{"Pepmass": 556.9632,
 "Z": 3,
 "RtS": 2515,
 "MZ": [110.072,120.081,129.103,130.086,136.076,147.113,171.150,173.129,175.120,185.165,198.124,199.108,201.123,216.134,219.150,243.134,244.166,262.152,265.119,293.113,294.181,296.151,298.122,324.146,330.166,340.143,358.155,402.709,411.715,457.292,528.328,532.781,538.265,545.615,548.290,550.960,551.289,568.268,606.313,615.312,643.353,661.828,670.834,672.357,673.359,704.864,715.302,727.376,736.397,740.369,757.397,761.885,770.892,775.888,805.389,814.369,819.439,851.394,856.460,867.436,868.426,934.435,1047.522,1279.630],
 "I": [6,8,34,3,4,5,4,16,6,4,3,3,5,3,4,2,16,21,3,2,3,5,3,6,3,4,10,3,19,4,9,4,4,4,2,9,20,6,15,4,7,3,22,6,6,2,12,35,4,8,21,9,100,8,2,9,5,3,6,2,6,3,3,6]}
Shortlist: {"KSIEFLEQRFESR": "99%"}
Elemental formula: C74H117N21O23 | Mass error: +2.8 ppm | Cleavages seen: 9 of 12 | From protein: Telomerase-binding protein EST1A (SMG6, Q86US8) | Protein positions: 1309-1321 | Species: Homo sapiens | Precursor neutral mass: 1667.868 Da | Order not fixed by the main ion series: L6-E7, Q8-R9, F10-E11
Assignments: 120.08 = F immonium; 173.13 = int SI-CO; 175.12 = y(1); 198.12 = b(2)-H2O; 199.11 = b(2)-NH3; 201.12 = int SI; 216.13 = b(2); 243.13 = int IE; 262.15 = y(2); 330.17 = int SIE; 402.71 = y(6)-H2O²⁺; 411.72 = y(6)²⁺; 532.78 = y(8)²⁺; 538.27 = y(4); 550.96 = precursor-H2O³⁺; 551.29 = precursor-NH3³⁺; 606.31 = y(9)²⁺; 661.83 = y(10)-H2O²⁺; 670.83 = y(10)²⁺; 727.38 = y(11)²⁺; 761.89 = y(12)-H2O²⁺; 770.89 = y(12)²⁺; 805.39 = y(6)-NH3; 934.44 = y(7)-NH3; 1047.52 = y(8)-NH3

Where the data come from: The material is from Homo sapiens. Peptides were generated by digestion with trypsin. Note that fragmentation was by HCD.